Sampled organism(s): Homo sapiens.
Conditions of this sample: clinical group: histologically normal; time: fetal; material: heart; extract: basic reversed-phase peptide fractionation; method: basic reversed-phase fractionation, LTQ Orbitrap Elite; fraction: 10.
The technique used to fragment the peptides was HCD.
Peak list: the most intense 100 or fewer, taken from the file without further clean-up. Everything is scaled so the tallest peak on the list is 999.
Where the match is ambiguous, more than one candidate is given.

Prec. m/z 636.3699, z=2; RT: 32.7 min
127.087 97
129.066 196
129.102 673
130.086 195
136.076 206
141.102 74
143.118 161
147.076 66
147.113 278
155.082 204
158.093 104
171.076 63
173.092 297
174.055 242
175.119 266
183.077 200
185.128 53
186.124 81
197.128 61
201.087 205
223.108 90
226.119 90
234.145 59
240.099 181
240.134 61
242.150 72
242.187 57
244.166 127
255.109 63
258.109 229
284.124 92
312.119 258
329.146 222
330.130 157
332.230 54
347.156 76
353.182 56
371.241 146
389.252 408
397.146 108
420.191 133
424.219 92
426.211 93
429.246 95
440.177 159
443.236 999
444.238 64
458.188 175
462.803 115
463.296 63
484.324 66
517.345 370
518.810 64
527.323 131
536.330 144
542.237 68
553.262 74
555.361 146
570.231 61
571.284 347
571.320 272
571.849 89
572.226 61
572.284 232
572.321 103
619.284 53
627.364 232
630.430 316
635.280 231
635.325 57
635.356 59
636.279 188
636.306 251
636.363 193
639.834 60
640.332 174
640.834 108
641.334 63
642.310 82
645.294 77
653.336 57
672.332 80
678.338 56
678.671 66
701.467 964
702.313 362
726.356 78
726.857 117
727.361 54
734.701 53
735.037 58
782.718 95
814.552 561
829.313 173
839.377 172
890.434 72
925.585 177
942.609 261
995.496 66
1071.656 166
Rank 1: EAEQLALKGGKK
Assignment confidence: possible
Runners-up: EAEQIALKGGKK - possible
Measured neutral mass: 1270.725 Da
Marked peaks (best match): y1 at 147.113, y3 at 332.230, y4 at 389.252, y5 at 517.345, y6 at 630.430, y7 at 701.467, y8 at 814.552, y9 at 942.609, y10 at 1071.656, y10^2 at 536.330, y11^2 at 571.849, b2 at 201.087, b3 at 330.130, b4 at 458.188, b6 at 642.310, y1-H2O at 129.102, y1-NH3 at 130.086, y4-H2O at 371.241, y9-NH3 at 925.585, y9-NH3^2 at 463.296, y10-H2O^2 at 527.323, b2-H2O at 183.077, b3-H2O at 312.119, b4-H2O at 440.177, b5-H2O at 553.262, a2 at 173.092, precursor-H2O^2 at 627.364, internal AEQ at 329.146